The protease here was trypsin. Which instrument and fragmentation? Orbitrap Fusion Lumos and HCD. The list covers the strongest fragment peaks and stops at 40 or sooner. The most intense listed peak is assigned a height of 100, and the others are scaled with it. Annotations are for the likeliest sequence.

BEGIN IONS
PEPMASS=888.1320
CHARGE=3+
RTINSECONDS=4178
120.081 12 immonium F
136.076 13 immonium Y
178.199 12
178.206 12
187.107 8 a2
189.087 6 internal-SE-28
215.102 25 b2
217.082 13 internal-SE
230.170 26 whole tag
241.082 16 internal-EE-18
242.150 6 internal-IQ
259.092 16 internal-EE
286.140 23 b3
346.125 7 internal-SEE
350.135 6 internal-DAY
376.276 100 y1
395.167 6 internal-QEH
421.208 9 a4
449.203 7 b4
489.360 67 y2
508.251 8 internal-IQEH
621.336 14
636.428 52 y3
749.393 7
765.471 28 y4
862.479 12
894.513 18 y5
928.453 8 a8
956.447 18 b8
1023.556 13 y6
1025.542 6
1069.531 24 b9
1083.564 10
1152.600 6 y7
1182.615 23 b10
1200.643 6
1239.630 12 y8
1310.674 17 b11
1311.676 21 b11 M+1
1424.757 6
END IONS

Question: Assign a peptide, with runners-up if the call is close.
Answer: VDAYIQEHLLQISEEEEFLK[TMT6plex]
Confidence: near certain

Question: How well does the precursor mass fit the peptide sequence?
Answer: Theoretical m/z 888.1320; mass error 0.0 ppm.